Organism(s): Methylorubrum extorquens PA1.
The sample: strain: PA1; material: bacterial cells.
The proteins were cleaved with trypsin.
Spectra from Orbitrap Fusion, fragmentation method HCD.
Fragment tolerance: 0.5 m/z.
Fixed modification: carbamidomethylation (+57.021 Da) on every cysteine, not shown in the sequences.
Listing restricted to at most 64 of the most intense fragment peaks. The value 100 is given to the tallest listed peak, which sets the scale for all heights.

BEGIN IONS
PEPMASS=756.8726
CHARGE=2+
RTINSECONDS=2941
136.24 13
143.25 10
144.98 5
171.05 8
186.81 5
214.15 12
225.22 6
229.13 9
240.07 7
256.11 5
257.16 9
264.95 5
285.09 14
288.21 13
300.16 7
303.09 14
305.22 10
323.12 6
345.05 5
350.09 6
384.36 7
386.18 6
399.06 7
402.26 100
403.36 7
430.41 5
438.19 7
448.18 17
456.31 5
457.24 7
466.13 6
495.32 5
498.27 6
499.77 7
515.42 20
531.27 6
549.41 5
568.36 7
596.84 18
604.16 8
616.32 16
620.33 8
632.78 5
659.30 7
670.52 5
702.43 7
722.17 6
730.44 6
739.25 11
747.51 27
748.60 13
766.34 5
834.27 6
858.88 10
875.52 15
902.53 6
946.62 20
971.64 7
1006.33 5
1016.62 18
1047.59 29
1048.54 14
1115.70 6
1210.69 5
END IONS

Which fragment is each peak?
imm(Y) (136.24); b(2) (144.98); b(3)-H2O (214.15); b(4)-H2O (285.09); y(3)-NH3 (288.21); b(4) (303.09); y(3) (305.22); y(4)-H2O (384.36); y(4) (402.26); y(4) isotope (403.36); b(5)-H2O (448.18); b(5) (466.13); y(5)-NH3 (498.27); y(5) (515.42); b(6)-H2O (549.41); y(11)-H2O++ (596.84); y(6) (616.32); b(7)-H2O (620.33); y(7)-NH3 (730.44); y(7) (747.51); y(7) isotope (748.60); b(8) (766.34); y(8) (875.52); y(9) (946.62); y(10) (1047.59); y(10) isotope (1048.54); y(11) (1210.69)

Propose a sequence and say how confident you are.
SGSAYTAQMTLPGTK [high]

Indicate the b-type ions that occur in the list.
b2, b4, b5 and b8.

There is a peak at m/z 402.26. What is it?
The annotation at m/z 402.26 is y(4), which stands for the last 4 residues (PGTK), charge 1+.

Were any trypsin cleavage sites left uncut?
Zero missed sites.

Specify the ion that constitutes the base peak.
The identity of the m/z 402.26 peak is y(4): the last 4 residues (PGTK), charge 1+.